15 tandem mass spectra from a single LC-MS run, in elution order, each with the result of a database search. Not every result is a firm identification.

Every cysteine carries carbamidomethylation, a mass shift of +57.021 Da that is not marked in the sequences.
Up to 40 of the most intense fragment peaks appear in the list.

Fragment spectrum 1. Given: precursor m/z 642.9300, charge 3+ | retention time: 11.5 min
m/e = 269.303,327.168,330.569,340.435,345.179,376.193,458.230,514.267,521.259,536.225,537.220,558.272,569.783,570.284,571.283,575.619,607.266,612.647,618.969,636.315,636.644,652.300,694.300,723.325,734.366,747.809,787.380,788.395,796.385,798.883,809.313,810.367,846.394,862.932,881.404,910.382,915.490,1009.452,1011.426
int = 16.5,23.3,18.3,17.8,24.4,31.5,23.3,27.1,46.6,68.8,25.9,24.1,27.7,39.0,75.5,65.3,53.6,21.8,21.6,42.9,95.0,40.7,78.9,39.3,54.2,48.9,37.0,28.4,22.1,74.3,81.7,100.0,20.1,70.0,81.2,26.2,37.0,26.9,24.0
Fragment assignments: no ion series assigned
Rank 1: not identified
Several fragments fit a peptide of similar m/z: AEKETLDKQASAMSAESK (3+, m/z 641.98): 521.259 [y5]; 652.300 [y6]; 787.380 [b7]; 810.367 [y8]; 881.404 [y9]

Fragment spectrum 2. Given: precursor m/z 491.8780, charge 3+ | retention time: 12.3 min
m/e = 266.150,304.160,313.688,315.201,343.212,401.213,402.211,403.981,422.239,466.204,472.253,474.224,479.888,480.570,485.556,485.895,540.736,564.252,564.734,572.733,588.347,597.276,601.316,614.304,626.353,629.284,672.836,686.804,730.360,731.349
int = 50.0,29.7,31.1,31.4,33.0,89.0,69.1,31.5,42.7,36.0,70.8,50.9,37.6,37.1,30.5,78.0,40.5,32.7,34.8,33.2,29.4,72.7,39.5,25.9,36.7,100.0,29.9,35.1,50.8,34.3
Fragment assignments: no ion series assigned
Rank 1: unknown

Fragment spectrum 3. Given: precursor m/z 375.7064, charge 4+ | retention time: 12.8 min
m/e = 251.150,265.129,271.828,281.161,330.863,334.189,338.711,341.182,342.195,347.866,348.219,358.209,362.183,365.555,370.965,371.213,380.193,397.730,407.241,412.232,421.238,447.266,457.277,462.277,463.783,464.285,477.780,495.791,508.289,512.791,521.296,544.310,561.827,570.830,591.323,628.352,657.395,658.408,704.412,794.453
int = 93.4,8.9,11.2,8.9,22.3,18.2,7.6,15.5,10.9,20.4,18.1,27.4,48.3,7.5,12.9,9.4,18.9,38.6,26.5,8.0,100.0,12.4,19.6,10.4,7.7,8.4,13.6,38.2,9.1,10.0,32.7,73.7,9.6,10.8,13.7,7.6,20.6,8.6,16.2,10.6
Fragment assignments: no ion series assigned
Rank 1: unknown
Several fragments fit a peptide of similar m/z: HLEKPVHISVNPK (4+, m/z 375.22): 251.150 [b2]; 358.209 [y3]; 380.193 [b3]; 457.277 [y4]; 508.289 [b4]; 544.310 [y5]; 657.395 [y6]; 704.412 [b6]; 794.453 [y7]

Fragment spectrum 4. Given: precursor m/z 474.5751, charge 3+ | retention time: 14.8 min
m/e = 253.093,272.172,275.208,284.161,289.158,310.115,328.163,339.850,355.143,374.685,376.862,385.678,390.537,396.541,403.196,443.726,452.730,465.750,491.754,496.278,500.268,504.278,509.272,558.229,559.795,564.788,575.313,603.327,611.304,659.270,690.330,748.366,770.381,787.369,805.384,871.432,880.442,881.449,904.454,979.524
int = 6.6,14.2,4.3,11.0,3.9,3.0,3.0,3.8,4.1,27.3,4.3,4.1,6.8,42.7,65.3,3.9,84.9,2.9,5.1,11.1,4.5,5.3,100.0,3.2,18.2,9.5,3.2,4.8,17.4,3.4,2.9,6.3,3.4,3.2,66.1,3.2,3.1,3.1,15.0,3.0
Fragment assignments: no ion series assigned
Rank 1: no confident match

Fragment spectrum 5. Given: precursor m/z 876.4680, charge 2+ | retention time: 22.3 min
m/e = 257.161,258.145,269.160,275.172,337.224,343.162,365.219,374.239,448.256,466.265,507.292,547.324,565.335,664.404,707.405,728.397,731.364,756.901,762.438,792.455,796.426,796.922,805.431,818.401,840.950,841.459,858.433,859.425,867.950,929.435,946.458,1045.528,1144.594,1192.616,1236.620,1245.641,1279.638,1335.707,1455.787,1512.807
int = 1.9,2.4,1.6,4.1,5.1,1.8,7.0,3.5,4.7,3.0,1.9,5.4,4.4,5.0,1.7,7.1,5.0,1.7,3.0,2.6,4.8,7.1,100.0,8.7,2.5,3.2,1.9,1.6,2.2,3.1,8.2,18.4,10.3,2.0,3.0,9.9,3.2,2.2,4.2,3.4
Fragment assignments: 507.292 [y5]; 707.405 [y7 +VT]; 1045.528 [b9]; 1144.594 [b10 +V]; 1245.641 [b11 +T]; 867.950 [precursor-17(2+)]
Rank 1: M(+15.99)SRHVFLTGVTGFVGK
Match confidence: 35%

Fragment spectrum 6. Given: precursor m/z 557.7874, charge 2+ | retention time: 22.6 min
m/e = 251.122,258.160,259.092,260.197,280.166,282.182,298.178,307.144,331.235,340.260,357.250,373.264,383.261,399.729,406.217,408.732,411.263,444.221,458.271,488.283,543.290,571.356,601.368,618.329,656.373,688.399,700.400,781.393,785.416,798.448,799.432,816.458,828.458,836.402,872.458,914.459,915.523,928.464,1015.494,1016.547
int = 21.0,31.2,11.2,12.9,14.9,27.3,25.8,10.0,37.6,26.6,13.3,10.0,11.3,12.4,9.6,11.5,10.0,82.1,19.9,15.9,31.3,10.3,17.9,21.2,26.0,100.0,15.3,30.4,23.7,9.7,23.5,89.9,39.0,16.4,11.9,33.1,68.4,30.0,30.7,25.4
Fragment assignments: 260.197 [y2 +IK]; 357.250 [y3 +P]; 618.329 [y5 +TC]; 781.393 [y6 +Y]; 928.464 [y7 +F]; 1015.494 [y8 +S]
Rank 1: VSFYTCPIK
Match confidence: 85%
Monoisotopic mass: 1113.5529 Da; Precursor mass error: +6.6 ppm; Matched intensity: 13%; Residues whose order the peaks leave open: T5-C6, I8-K9
Probable second peptide in the scan: VTVQSLDVVR (2+, m/z 558.32): 488.283 [y4]; 601.368 [y5]; 688.399 [y6]; 816.458 [y7]; 915.523 [y8]

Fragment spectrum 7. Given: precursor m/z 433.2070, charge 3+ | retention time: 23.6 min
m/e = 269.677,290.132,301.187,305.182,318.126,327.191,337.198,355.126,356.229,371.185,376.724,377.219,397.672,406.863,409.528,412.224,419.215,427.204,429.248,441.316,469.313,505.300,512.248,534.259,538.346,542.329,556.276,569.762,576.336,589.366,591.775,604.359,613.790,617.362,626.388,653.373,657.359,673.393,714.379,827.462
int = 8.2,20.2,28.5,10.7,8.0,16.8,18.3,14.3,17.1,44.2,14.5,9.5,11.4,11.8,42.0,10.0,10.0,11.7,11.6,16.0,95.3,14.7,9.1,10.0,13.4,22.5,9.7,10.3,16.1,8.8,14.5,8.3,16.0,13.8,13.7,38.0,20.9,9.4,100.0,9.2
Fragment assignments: no ion series assigned
Rank 1: no reliable match
Several fragments fit a peptide of similar m/z: KAVGILGDLQGPK (3+, m/z 432.59): 301.187 [y3]; 356.229 [b4]; 429.248 [y4]; 469.313 [b5]; 542.329 [y5]; 657.359 [y6]; 714.379 [y7]; 827.462 [y8]

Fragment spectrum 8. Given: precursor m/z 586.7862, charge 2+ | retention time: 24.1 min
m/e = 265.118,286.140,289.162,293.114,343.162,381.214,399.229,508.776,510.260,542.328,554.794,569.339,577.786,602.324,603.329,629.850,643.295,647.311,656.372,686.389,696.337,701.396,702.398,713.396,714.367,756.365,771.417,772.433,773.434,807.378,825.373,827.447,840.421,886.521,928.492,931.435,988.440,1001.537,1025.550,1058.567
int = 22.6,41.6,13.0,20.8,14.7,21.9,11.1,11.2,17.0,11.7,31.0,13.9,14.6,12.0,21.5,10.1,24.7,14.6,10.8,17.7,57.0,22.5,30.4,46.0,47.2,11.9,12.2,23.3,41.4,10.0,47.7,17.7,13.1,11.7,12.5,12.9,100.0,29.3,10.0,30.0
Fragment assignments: 381.214 [y3 +YAK]; 510.260 [y4 +E]; 696.337 [y5 +W]; 825.373 [y6 +E]; 988.440 [y7 +Y]; 807.378 [y6-18]; 577.786 [precursor-18(2+)]
Rank 1: ALYEWEYAK
Match confidence: 95%
Monoisotopic mass: 1171.5550 Da; Precursor mass error: +2.4 ppm; Matched intensity: 28%; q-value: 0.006; Residues whose order the peaks leave open: A1-L2, Y7-K9
Probable second peptide in the scan: IGDLAVNIAER (2+, m/z 585.83): 286.140 [b3]; 602.324 [y5]; 701.396 [y6]; 772.433 [y7]

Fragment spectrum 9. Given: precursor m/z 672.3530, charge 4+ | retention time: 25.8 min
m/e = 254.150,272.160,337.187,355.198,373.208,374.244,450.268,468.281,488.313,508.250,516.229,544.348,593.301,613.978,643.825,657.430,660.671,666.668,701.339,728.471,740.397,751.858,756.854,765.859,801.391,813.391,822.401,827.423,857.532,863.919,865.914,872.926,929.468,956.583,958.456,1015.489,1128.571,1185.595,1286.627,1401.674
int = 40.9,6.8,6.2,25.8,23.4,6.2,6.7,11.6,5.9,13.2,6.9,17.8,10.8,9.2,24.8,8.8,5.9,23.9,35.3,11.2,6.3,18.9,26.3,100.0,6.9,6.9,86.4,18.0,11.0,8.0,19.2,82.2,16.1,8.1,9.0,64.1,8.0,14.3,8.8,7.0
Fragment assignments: 374.244 [y3 +NLK]; 544.348 [y5 +GI]; 657.430 [y6 +L]; 728.471 [y7 +A]; 956.583 [y9 +VE]; 751.858 [b14(2+)]; 801.391 [b15(2+) +V]; 865.914 [b16(2+) +E]; 1015.489 [b19(2+) +VEA]
Rank 1: ARVDAVEDKTSSENVEVEALGINLK
Match confidence: 90%
Monoisotopic mass: 2685.3821 Da; Precursor mass error: +0.3 ppm; Matched intensity: 19%; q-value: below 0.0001; Residues whose order the peaks leave open: A1-N14, V17-E18, G21-I22, N23-K25
Probable second peptide in the scan: GTLTIEDTGIGMSHDELVK (3+, m/z 672.67): 272.160 [b3]; 373.208 [b4]; 740.397 [y6]; 827.423 [y7]; 1128.571 [y10]; 1185.595 [y11]; 1401.674 [y13]

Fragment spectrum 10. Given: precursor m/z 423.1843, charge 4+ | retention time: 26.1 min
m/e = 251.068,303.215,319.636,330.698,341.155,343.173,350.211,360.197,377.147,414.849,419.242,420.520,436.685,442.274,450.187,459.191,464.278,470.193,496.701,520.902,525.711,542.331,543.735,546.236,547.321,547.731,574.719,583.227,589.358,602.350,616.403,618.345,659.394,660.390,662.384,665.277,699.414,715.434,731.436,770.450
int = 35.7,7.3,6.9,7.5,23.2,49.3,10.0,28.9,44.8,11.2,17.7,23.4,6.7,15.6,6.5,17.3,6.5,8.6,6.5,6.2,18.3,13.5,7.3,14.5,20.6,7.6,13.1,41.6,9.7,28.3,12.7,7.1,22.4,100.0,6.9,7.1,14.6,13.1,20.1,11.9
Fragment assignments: no ion series assigned
Rank 1: no reliable match

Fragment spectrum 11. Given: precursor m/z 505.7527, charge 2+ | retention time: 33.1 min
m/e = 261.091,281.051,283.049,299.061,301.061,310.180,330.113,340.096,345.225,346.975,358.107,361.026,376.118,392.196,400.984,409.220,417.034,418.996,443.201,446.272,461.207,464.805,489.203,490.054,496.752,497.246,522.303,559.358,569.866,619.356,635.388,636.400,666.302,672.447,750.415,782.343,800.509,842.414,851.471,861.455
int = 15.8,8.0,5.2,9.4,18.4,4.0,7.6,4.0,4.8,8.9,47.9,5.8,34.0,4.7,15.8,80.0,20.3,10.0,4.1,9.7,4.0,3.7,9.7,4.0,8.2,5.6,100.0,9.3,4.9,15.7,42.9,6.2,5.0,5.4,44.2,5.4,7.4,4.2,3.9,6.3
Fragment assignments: no ion series assigned
Rank 1: not identified

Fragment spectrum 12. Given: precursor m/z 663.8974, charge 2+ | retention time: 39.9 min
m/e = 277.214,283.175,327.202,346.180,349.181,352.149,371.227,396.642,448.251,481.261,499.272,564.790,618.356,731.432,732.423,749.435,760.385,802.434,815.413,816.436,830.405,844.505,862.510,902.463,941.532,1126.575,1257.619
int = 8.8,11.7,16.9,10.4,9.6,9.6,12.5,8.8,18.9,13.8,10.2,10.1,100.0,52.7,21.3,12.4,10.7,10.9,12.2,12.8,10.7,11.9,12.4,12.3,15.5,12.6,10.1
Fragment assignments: no ion series assigned
Rank 1: no reliable match

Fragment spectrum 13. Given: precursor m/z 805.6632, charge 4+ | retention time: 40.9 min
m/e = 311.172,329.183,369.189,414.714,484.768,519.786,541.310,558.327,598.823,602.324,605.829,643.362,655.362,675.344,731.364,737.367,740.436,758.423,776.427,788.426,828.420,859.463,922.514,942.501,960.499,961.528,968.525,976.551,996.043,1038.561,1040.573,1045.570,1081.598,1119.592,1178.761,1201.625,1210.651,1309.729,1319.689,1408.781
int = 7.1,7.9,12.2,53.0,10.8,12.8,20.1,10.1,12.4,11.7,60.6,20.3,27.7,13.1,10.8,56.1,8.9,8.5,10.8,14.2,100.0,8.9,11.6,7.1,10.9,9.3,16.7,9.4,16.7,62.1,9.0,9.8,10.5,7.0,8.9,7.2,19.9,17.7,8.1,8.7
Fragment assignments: no ion series assigned
Rank 1: unidentified

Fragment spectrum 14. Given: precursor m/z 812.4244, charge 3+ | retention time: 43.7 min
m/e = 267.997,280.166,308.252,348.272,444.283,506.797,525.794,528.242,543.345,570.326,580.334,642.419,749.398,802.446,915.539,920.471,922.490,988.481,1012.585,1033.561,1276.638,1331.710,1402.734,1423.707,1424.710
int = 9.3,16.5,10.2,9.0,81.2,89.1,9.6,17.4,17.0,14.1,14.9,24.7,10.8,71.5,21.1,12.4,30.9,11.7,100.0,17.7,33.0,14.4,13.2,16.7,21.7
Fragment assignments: 444.283 [y4]; 543.345 [y5 +V]; 642.419 [y6 +V]; 802.446 [y7 +C]; 915.539 [y8 +I]; 1012.585 [y9 +P]; 506.797 [y9(2+)]; 580.334 [y10(2+) +F]; 1331.710 [y12 +GD]; 1402.734 [y13 +A]; 749.398 [b7]; 920.471 [b10 +GGG]; 1033.561 [b11 +I]; 1276.638 [b14 +AGD]; 1423.707 [b15 +F]; 1424.710 [b15 13C]
Rank 1: GVGFFQIGGGIAGDFPICVVPSIK
Match confidence: 90%
Monoisotopic mass: 2434.2719 Da; Precursor mass error: -8.4 ppm; Matched intensity: 81%; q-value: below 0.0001; Residues whose order the peaks leave open: G1-I7, G13-D14, P21-K24

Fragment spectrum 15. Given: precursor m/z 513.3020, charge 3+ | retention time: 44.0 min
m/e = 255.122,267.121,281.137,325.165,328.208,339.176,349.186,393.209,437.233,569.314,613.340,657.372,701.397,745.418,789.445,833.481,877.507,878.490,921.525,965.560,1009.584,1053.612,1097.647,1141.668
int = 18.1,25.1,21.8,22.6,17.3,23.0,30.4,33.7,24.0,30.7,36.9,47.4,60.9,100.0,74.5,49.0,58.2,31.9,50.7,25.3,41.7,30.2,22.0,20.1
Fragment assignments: no ion series assigned
Rank 1: unidentified

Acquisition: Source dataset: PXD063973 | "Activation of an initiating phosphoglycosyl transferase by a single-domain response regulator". Organism: Myxococcus xanthus DK 1622. Experimental condition: strain: DK1622 background; material: cells. The peptides come from proteins digested with trypsin. Measured on Orbitrap Exploris 480 (HCD).